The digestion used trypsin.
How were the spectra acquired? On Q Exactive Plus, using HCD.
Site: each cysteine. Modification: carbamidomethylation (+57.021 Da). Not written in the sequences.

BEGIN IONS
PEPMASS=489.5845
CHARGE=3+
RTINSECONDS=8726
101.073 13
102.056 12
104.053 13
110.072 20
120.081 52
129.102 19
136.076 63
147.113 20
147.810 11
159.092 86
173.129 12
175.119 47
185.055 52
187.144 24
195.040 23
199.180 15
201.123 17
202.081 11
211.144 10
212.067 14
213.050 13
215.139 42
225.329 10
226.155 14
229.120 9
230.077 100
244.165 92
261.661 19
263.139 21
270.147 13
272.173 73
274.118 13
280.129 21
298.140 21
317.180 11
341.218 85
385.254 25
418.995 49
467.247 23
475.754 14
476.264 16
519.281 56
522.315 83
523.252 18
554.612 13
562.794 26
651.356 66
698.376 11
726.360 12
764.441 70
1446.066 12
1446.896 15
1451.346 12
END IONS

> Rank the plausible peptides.
DNLSSWLEHLPR
Probability: 99%

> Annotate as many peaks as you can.
immonium E	102.06
immonium H	110.07
immonium W	159.09
int. LS-CO	173.13
y1	175.12
int. LS	201.12
a2	202.08
int. LP	211.14
b2-H2O	212.07
b2-NH3	213.05
b2	230.08
y4++	261.66
y2	272.17
int. SW	274.12
y5-H2O++	317.18
y3	385.25
y7-NH3++	467.25
y8++	519.28
y4	522.32
y9++	562.79
y5	651.36
y6	764.44

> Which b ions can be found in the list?
b2.

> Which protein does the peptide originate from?
Envoplakin (EVPL, Q92817), residues 760 to 771.